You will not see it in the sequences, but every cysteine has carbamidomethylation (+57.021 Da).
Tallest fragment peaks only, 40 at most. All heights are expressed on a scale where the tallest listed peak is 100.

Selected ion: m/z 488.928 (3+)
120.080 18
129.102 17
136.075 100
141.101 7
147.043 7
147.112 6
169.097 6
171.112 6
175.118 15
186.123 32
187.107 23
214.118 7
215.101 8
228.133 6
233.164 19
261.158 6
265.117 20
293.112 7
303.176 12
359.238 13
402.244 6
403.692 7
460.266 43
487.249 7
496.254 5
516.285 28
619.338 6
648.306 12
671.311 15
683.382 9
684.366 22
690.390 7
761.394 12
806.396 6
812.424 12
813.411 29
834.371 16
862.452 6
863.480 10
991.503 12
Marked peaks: 147.11 -> y1 +K, 619.34 -> y5, 862.45 -> y8 +ATA, 991.50 -> y9 +E, 496.25 -> y9++, 214.12 -> b2 +NV, 129.10 -> y1-H2O, 487.25 -> y9-H2O++, 186.12 -> a2, 120.08 -> imm F
Top hit: NVFIEATATDKQK
Posterior probability: 0.99
Matched intensity: 19%
Bonds covered: 5 of 12
Taxon: Caenorhabditis elegans

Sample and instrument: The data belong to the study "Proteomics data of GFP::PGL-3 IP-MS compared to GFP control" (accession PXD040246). The sample under study is from Caenorhabditis elegans. enzyme=trypsin. Acquisition: HCD on Orbitrap Exploris 480.